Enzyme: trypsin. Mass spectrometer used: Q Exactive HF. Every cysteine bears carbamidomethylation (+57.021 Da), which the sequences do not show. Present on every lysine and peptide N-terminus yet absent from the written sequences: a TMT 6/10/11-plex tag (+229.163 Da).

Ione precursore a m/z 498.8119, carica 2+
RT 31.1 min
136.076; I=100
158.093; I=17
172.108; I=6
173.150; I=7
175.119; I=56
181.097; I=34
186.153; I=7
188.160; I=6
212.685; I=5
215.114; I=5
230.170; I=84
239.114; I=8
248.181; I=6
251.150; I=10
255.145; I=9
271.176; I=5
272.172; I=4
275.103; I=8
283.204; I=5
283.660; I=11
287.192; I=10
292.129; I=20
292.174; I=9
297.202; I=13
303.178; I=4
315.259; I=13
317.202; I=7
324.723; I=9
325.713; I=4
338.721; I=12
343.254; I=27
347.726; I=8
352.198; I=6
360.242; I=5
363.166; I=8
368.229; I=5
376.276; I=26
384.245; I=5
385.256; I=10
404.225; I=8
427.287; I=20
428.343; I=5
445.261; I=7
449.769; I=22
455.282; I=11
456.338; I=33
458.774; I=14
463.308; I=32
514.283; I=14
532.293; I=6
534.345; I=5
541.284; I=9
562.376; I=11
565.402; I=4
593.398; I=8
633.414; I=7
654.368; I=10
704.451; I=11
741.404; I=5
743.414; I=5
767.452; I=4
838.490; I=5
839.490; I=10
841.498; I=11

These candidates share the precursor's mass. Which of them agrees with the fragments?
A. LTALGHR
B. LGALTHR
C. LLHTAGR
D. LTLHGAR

C = LLHTAGR. For the b and y ions, the match counts are 3 for A, 3 for B, 9 for C and 5 for D.

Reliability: high
Peak annotations: y1-NH3 158.093, y1 175.119, y2-NH3 215.114, intact tag 230.170, y3 303.178, a1 315.259, b4-H2O 2+ 338.721, b1 343.254, b4 2+ 347.726, internal LHT 352.198, y4 404.225, a2 428.343, b2 456.338, y5 541.284, a3 565.402, b3 593.398, y6 654.368